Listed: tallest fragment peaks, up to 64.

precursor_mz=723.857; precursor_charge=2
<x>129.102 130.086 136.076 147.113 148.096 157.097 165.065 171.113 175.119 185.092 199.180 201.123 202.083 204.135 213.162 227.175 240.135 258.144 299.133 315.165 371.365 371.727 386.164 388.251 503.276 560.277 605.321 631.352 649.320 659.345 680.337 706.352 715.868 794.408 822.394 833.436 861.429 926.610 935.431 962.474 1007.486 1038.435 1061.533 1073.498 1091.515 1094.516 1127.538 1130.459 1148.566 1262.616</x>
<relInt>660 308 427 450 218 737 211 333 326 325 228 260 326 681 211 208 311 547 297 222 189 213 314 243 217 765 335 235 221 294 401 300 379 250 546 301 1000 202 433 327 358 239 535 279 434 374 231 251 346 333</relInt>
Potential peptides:
  SPNSSITEQDIQK: 0.99
Modified residues: none
Elemental formula: C59H99N17O25
Calculated mass: 1445.6998 Da
Cleavages seen: 9 of 12
Neutral mass: 1445.699 Da
Order taken from the database: S5-I6, T7-E8, I11-Q12
Annotated peaks:
ion	m/z
y1-H2O	129.102
y1-NH3	130.086
y1	147.113
a2	157.097
b2	185.092
y2-NH3	258.144
b3	299.133
b4	386.164
y3	388.251
y4	503.276
y5	631.352
y12^2	680.337
y7	861.429
y9	1061.533
y10	1148.566
y11	1262.616

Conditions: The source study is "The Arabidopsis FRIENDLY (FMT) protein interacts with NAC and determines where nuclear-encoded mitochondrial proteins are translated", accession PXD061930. The sample under study is from Arabidopsis thaliana. Cleaved with trypsin. Acquired on Q Exactive Plus.